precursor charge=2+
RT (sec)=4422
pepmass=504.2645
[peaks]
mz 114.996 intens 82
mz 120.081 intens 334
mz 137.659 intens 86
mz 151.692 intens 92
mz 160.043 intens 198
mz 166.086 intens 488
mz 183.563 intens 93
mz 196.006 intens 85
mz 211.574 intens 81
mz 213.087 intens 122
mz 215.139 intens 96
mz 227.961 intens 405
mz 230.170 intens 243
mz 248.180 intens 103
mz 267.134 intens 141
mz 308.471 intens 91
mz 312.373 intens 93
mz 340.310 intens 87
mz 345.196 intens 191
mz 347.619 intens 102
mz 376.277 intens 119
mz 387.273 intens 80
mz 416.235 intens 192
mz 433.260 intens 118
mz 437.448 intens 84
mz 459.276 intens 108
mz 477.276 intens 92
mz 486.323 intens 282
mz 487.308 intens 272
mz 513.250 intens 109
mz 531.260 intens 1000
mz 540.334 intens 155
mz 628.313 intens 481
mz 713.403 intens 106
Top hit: (tmt)-DADPITF (99%)
Modified residues: a TMT 6/10/11-plex tag on the N-terminus
Molecular formula: C43[13C]4H71N8[15N]O15
Calculated monoisotopic mass: 1006.5174 Da
Precursor mass error: -2.9 ppm
Share of listed intensity explained: 53%
Bonds covered: 6 of 6
Source protein: Coronin (coro, A0A0B4KEJ7)
Position in protein: 382-388
Species: Drosophila melanogaster
Neutral mass: 1006.514 Da
Cleavage: one end was not made by the enzyme
Order not shown by the fragments: none
Annotation:
immonium F 120.081
y1 166.086
internal DP 213.087
internal IT 215.139
intact tag 230.170
y2 267.134
b1 345.196
b2 416.235
b3-H2O 513.250
b3 531.260
b4 628.313

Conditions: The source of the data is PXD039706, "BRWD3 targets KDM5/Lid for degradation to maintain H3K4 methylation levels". Sampled organism(s): Drosophila melanogaster. Experimental condition: material: embryos; time: 18-24 h after egg laying; extract: anti-HA immunoprecipitation; mixed conditions: BRWD3-HA IP and Oregon-R control IP, 3 replicates each. Peptides were produced with trypsin as the protease. The measurements used Orbitrap Fusion as the mass spectrometer and HCD for fragmentation.